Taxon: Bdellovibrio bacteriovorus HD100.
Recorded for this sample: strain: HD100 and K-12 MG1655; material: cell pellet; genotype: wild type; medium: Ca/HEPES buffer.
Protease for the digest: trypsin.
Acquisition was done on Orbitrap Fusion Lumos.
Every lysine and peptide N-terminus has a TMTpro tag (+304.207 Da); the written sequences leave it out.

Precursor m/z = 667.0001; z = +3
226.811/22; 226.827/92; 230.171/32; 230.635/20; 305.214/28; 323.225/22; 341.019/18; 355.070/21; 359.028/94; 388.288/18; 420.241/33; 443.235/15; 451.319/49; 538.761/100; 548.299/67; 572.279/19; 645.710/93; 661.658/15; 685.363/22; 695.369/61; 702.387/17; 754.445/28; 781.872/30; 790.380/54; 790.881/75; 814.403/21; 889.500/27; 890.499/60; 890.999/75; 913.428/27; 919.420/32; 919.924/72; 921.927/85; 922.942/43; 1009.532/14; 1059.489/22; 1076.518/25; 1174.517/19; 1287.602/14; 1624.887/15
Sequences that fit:
#1 DQFLDNMELERER [99%]
Modified residues: only the fixed ones
Molecular formula: C78[13C]7H136N22[15N]2O29S
Precursor mass error: -0.8 ppm
Matched intensity: 40%
Cleavages seen: 6 of 12
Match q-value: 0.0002
Protein match: Elongation factor 4 (lepA, P60930)
Position in protein: 40-52
Species: Bdellovibrio bacteriovorus
Neutral mass: 1997.978 Da
Assigned peaks: 538.761 (y8++), 790.881 (y12++ isotope), 548.299 (b2), 695.369 (b3), 790.380 (y12++), 420.241 (b1), 781.872 (y12-NH3++), 305.214 (whole tag), 1076.518 (y8), 685.363 (y5-NH3), 1059.489 (y8-NH3), 814.403 (y6-NH3), 230.635 (y3++), 1174.517 (y9-NH3), 572.279 (y4-NH3), 702.387 (y5), 443.235 (y3-NH3), 1287.602 (y10-NH3)